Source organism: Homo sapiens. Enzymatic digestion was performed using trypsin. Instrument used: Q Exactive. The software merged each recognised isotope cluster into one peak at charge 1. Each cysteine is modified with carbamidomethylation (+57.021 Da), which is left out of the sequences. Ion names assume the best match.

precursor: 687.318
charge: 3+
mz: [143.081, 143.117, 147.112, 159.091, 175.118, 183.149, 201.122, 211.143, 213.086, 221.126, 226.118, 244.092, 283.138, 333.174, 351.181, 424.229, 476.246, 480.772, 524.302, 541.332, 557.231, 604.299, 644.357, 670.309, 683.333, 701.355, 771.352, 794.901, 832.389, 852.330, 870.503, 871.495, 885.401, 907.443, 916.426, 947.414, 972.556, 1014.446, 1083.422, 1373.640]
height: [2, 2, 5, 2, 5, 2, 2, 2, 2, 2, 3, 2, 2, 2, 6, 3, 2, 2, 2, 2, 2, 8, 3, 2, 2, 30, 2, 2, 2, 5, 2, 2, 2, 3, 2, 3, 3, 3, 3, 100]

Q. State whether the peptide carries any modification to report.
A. No, nothing to report.

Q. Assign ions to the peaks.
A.
147.112 → y1
476.246 → y6
604.299 → y8
701.355 → y9
351.181 → y9(2+)
832.389 → y10
947.414 → y11
557.231 → b5
670.309 → b6
771.352 → b7
885.401 → b8
1014.446 → b9
683.333 → y9-18
226.118 → int. PGA
283.138 → int. PGAG
159.091 → W immonium

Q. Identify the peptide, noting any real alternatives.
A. SPWADLTNEVDMPGAGSAGGK
Match probability: 0.99